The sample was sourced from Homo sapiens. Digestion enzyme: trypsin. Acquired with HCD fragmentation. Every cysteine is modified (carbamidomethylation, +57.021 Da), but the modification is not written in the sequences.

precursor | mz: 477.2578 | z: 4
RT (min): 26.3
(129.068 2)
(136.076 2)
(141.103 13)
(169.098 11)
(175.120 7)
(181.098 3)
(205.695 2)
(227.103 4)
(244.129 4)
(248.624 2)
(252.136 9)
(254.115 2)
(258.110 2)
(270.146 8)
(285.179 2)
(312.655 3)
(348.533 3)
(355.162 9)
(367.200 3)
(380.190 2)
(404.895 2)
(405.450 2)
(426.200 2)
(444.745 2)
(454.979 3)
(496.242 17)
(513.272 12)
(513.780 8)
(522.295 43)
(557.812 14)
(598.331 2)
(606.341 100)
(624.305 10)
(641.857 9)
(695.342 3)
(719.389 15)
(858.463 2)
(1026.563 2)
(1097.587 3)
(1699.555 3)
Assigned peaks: y1 = 175.120; y6 = 719.389; y9++ = 522.295; y9+++ = 348.533; y10++ = 557.812; y11++ = 606.341; y12++ = 641.857; b3 = 270.146; b4 = 367.200; b5 = 496.242; b6 = 624.305; b7 = 695.342; y7-NH3 = 858.463; y9-NH3 = 1026.563; y9-NH3++ = 513.780; y10-NH3 = 1097.587; b2-H2O = 181.098; b3-H2O = 252.136; internal AP-CO = 141.103; internal AP = 169.098; internal PE = 227.103; internal EQ = 258.110; internal PEQ = 355.162; internal APEQ = 426.200; imm Y = 136.076
Likeliest peptide: PTAPEQAPAPARPYQGVR (prob. 0.99)
PTMs: none
Formula: C84H132N26O25
Monoisotopic mass: 1904.9857 Da
Precursor error: +8.6 ppm
Intensity explained: 87%
Backbone bonds with an ion: 9 of 17
Protein match: POU domain class 2-associating factor 1 (POU2AF1, Q16633)
Organism: Homo sapiens
Neutral mass: 1905.002 Da